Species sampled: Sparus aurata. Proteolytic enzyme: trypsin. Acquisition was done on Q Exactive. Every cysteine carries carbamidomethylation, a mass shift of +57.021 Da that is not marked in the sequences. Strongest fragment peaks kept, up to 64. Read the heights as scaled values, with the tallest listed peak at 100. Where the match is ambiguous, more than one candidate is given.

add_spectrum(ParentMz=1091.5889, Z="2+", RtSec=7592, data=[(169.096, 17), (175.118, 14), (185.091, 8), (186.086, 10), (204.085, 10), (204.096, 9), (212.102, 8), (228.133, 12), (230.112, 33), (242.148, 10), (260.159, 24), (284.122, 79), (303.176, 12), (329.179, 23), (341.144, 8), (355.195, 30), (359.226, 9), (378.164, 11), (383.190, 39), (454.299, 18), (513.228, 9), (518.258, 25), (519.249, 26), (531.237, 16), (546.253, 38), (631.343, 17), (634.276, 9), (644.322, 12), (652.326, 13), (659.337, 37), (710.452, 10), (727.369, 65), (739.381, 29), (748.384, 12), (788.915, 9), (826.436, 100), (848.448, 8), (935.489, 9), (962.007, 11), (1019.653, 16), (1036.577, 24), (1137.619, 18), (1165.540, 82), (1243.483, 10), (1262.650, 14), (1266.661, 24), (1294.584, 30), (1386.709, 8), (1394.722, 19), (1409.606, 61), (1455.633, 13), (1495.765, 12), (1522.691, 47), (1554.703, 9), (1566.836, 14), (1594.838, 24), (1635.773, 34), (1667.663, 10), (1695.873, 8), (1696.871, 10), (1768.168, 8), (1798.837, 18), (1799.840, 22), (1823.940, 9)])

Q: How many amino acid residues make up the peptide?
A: A total of 20 residues.

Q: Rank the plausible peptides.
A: VALRGDDVPLTEQTVTQVLQ
Posterior probability: 0.99
Lower-ranked matches: none in contention

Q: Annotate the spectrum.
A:
mz,ion
826.436,b8
727.369,b7
739.381,b14-H2O++
260.159,y2
1594.838,b15
1036.577,b10
1266.661,b12
329.179,int(QTV)
1394.722,b13
1137.619,b11
1566.836,a15
1495.765,b14
748.384,b14++
962.007,b18++
242.148,y2-H2O
1696.871,b16 13C
1823.940,b17
359.226,y3
788.915,b15-H2O++
1695.873,b16
848.448,b16++

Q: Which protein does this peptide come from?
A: Coatomer subunit zeta (COPZ1, A0A671X9N0), residues 170 to 189.

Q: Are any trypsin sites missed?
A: 1, located after R4.

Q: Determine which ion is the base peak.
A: The ion observed at m/z 826.436 is b8. It represents the first 8 residues (VALRGDDV), charge 1+.

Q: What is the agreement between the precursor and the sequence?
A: The error is -0.4 ppm relative to the theoretical m/z of 1091.5893.